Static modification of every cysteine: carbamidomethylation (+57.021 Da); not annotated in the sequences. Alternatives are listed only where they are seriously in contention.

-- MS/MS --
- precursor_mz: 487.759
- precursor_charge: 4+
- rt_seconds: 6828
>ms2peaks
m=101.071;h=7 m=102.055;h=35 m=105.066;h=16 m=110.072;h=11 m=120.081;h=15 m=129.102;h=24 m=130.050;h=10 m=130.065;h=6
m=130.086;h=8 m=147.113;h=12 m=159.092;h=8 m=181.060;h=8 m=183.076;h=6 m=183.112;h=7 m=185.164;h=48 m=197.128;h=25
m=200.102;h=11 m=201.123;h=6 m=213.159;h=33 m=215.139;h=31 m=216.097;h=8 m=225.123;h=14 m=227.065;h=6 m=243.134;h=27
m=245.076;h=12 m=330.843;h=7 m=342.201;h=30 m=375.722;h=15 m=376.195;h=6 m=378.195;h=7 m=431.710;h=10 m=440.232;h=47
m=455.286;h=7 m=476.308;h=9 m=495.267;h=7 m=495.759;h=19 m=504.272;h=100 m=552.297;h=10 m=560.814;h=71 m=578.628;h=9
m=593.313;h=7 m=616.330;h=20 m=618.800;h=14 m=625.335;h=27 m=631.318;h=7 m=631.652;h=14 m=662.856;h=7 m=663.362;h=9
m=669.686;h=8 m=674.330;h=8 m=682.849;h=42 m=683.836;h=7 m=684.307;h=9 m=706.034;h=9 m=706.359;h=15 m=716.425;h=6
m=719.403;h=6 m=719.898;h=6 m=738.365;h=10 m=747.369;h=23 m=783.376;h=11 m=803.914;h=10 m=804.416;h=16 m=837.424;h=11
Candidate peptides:
- VLELEDELQESRGFRK (confidence 0.99)
PTMs: none
Monoisotopic mass: 1947.0062 Da
Intensity explained: 66%
Cleavages seen: 9 of 15
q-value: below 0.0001
Protein: Golgin subfamily A member 3 (GOLGA3, Q08378)
Precursor neutral mass: 1947.007 Da
Order taken from the database: V1-L2, Q9-E10, S11-R15
Annotated peaks: 101.071: imm Q | 102.055: imm E | 120.081: imm F | 129.102: y1-18 | 130.086: y1-17 | 147.113: y1 | 185.164: a2 | 213.159: b2 | 215.139: internal LE-28 | 225.123: internal LE-18 | 227.065: internal ED-18 | 243.134: internal LE | 245.076: internal ED | 342.201: b3 | 375.722: y6^2+ | 455.286: b4 | 495.267: y8-18^2+ | 495.759: y8-17^2+ | 504.272: y8^2+ | 552.297: y9-17^2+ | 560.814: y9^2+ | 616.330: y10-18^2+ | 625.335: y10^2+ | 674.330: y11-17^2+ | 682.849: y11^2+ | 738.365: y12-18^2+ | 747.369: y12^2+ | 803.914: y13^2+ | 804.416: y13^2+ 13C

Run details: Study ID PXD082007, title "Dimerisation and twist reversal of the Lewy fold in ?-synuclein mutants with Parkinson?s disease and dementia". Sample from Homo sapiens. Conditions of this sample: material: brain; extract: sarkosyl-insoluble fraction; clinical group: Parkinson's disease; method: label-free LC-MS/MS, Q Exactive Plus. Protease used: trypsin. Fragmentation method: HCD.